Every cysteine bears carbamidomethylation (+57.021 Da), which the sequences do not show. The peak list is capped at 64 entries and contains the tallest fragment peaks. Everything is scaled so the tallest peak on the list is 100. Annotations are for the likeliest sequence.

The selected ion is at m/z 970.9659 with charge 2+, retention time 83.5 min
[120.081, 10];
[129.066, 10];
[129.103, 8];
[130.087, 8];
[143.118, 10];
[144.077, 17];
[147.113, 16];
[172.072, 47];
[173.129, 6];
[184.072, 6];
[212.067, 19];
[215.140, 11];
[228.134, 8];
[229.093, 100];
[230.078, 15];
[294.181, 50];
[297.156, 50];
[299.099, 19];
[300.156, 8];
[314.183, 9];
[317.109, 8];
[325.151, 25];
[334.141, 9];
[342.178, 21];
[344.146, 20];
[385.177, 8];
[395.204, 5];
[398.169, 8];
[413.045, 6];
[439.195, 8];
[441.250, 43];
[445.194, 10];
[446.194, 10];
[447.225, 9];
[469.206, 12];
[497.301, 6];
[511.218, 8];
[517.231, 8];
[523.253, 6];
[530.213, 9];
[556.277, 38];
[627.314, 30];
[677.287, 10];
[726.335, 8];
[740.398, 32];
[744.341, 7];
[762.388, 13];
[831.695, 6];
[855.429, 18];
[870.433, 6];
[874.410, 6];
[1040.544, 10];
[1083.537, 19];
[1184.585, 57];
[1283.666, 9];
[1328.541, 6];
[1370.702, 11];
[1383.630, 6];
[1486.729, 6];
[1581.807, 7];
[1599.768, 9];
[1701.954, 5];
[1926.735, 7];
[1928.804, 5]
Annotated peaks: 147.113 y1 +K; 294.181 y2 +F; 441.250 y3 +F; 556.277 y4 +D; 627.314 y5 +A; 740.398 y6 +L; 855.429 y7 +D; 1083.537 y9 +LD; 1184.585 y10 +T; 1599.768 y14; 172.072 b1 +[+43.0058]-Q; 229.093 b2 +G; 342.178 b3 +L; 129.103 y1-H2O; 130.087 y1-NH3; 212.067 b2-NH3; 325.151 b3-NH3; 439.195 b4-NH3; 144.077 a1; 314.183 a3; 215.140 internal TL; 228.134 internal LN; 230.078 internal ND; 299.099 internal NDS-H2O; 300.156 internal DLA; 317.109 internal NDS; 334.141 internal ADF; 344.146 internal LDD; 445.194 internal TLDD; 447.225 internal LADF; 120.081 imm(F)
Possible peptides: {"[+43.0058]-QGLNDSVTLDDLADFFK": "secure, 99%"}
PTMs: carbamylation on the N-terminus; Chemical formula: C85H129N21O31; Theoretical neutral mass: 1939.9163 Da; Mass error: +0.5 ppm; Species: Homo sapiens; Precursor neutral mass: 1939.917 Da; Residues the ladder does not order: N4-V7, L9-D10

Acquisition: Biological source: Homo sapiens. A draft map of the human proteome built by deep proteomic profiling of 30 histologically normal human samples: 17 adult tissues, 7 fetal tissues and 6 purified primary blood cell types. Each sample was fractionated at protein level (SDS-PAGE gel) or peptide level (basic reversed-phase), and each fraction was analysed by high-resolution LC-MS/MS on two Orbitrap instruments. The sample: clinical group: histologically normal; time: adult; material: monocytes; extract: basic reversed-phase peptide fractionation; method: basic reversed-phase fractionation, LTQ Orbitrap Elite; fraction: 23. The technique used to fragment the peptides was HCD.